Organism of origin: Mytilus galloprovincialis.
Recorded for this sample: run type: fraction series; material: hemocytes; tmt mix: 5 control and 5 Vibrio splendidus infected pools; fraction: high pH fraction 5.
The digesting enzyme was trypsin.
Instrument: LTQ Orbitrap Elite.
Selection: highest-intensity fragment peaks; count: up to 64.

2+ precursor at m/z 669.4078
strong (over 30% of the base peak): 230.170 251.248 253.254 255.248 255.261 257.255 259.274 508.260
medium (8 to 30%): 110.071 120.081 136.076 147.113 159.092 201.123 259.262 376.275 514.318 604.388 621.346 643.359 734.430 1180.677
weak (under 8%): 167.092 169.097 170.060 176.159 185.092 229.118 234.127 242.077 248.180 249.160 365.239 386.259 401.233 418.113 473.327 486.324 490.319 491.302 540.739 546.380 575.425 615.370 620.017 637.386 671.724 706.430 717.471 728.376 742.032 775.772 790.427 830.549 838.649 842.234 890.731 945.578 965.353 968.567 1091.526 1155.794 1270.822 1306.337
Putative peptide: (tmt)-YDIILDK(tmt) - 99%
Modified residues: a TMT 6/10/11-plex tag on the N-terminus and a TMT 6/10/11-plex tag on K7
Molecular formula: C57[13C]8H106N10[15N]2O17
Calculated mass: 1336.8008 Da
Matched intensity: 25%
Organism: Mytilus galloprovincialis
Neutral mass: 1336.801 Da
Order not fixed by the main ion series: none
Ion assignments: 230.17 = cleaved tag | 508.26 = b2 | 376.28 = y1 | 621.35 = b3 | 734.43 = b4 | 136.08 = immonium Y | 604.39 = y3 | 717.47 = y4 | 945.58 = y6 | 365.24 = a1 | 491.30 = y2 | 830.55 = y5 | 706.43 = a4